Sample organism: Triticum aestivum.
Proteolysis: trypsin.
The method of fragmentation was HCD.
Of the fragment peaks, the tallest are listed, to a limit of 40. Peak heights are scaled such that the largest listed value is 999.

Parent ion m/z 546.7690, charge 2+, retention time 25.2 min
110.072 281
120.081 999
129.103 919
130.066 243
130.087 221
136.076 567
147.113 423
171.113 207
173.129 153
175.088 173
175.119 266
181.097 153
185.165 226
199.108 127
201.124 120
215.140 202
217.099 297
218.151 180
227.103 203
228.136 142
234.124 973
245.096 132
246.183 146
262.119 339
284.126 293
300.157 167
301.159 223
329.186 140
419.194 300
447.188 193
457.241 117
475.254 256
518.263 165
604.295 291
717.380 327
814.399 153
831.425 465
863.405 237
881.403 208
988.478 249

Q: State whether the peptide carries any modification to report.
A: None to report.

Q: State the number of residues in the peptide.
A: 9 residues.

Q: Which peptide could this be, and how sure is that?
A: NFNLEEQAK
ID confidence: confident, 99%

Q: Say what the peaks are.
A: 120.08 immonium F, 129.10 y1-H2O+, 130.09 y1-NH3+, 147.11 y1+, 201.12 y2-NH3+, 218.15 y2+, 228.14 internal-NL, 234.12 a2+, 245.10 b2-NH3+, 262.12 b2+, 329.19 y3-NH3+, 457.24 y4-H2O+, 475.25 y4+, 604.30 y5+, 717.38 y6+, 814.40 y7-NH3+, 831.43 y7+

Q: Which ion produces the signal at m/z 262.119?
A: At m/z 262.119: b2+, corresponding to the first 2 residues (NF), charge 1+.

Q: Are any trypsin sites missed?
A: Missed sites: 0.